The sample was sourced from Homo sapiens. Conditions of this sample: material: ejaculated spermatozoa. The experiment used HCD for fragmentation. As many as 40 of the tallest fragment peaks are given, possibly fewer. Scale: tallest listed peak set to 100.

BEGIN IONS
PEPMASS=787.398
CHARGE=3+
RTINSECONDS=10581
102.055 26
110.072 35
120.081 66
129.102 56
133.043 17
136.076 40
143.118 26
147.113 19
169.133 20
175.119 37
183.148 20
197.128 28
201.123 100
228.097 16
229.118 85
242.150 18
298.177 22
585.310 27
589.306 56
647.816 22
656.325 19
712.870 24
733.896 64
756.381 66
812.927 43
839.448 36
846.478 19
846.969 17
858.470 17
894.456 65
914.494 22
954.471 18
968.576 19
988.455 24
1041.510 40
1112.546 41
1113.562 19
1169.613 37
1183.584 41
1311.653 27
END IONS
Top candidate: VESTGVYLSIQAASDHISAGAQR (99%)
Formula: C100H162N30O36; Monoisotopic mass: 2359.1768 Da; Protein match: Glyceraldehyde-3-phosphate dehydrogenase, testis-specific (GAPDHS, O14556); Taxon: Homo sapiens; Neutral mass: 2359.172 Da; Residues the ladder does not order: V1-E2, S3-V6, H16-I17, S18-Q22
Explained peaks: {"102.06": "imm. E", "110.07": "imm. H", "136.08": "imm. Y", "175.12": "y(1)", "201.12": "a(2)", "229.12": "b(2)", "242.15": "int(IQ)", "589.31": "y(6)", "647.82": "y(13)-NH3++", "656.33": "y(13)++", "712.87": "y(14)++", "756.38": "y(15)++", "812.93": "y(16)++", "839.45": "y(8)", "894.46": "y(17)++", "954.47": "y(9)", "1041.51": "y(10)", "1112.55": "y(11)", "1183.58": "y(12)", "1311.65": "y(13)"}